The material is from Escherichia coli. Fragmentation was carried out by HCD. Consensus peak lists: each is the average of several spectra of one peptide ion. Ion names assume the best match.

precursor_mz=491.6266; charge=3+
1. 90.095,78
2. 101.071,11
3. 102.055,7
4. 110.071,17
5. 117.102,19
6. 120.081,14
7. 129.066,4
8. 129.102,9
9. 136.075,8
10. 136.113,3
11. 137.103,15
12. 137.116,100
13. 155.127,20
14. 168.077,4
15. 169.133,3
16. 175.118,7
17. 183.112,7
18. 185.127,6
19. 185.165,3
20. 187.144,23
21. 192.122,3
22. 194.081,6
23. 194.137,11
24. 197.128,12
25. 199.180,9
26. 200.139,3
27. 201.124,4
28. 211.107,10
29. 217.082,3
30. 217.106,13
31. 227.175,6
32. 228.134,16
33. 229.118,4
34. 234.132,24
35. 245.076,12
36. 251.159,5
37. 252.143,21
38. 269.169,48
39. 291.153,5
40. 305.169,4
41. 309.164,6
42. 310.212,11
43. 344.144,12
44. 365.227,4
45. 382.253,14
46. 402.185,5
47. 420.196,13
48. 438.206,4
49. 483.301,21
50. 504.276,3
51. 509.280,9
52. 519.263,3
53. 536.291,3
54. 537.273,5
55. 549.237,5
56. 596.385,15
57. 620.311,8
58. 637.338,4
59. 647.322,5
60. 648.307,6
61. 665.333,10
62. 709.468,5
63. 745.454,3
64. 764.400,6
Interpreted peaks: y1 = 155.127, y2 = 269.169, y3 = 382.253, y4 = 483.301, y5 = 596.385, y6 = 709.468, b2 = 228.134, b5 = 536.291, b6 = 665.333, b7 = 764.400, y1-H2O = 137.116, y2-H2O = 251.159, y2-NH3 = 252.143, y3-NH3 = 365.227, b2-NH3 = 211.107, b5-NH3 = 519.263, b6-H2O = 647.322, b6-NH3 = 648.307, a2 = 200.139, a6 = 637.338, GK[+8.0142]D internal = 309.164, DEV internal = 344.144, GK[+8.0142]DE internal = 438.206, imm Q = 101.071, imm E = 102.055
Candidate sequences: {"VQGK[+8.0142]DEVILTLNK[+8.0142]": "high"}
Modifications: a heavy SILAC label on K4 and a heavy SILAC label on K13
Chemical formula: C52[13C]12H113N13[15N]4O21
Calculated monoisotopic mass: 1471.8581 Da
Intensity explained: 48%
Protein: DNA-directed RNA polymerase subunit alpha (rpoA, P0A7Z4)
Organism: Escherichia coli